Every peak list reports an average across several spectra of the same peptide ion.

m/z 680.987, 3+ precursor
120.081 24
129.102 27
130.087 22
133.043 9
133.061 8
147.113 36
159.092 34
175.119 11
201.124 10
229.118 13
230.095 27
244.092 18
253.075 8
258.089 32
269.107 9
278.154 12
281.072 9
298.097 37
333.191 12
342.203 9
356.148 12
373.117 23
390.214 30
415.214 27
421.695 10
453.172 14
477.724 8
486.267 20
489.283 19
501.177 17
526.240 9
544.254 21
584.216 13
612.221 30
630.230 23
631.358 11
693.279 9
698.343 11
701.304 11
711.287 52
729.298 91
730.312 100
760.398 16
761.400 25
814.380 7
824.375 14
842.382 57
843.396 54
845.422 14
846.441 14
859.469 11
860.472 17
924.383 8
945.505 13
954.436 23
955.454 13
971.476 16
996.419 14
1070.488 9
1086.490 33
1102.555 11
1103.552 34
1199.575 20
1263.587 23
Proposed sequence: C[Carbamidomethyl]HSSGTVILDQLGEEHMK 0.99
Modifications: carbamidomethylation on C1
Explained intensity: 61%
Species: Escherichia coli
Fragment annotation: 730.312 y6, 729.298 b7, 842.382 b8, 843.396 y7, 711.287 b7-H2O, 298.097 b2, 147.113 y1, 1086.490 y9, 612.221 b6-H2O, 415.214 y3, 129.102 y1-H2O, 630.230 b6, 954.436 y8-NH3, 130.087 y1-NH3, 544.254 y4, 1199.575 y10, 244.092 internal-DQ, 824.375 b8-H2O, 453.172 internal-GEEH, 229.118 internal-LD, 955.454 y8-NH3 isotope, 278.154 y2, 356.148 b7-H2O 2+, 701.304 a7, 201.124 internal-TV, 421.695 b8 2+, 269.107 internal-HM, 342.203 internal-ILD, 133.043 a1, 526.240 y4-H2O, 1070.488 b10, 477.724 y8-NH3 2+, 814.380 a8

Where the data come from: Sample source (organism): Escherichia coli. Spectra were acquired by HCD fragmentation.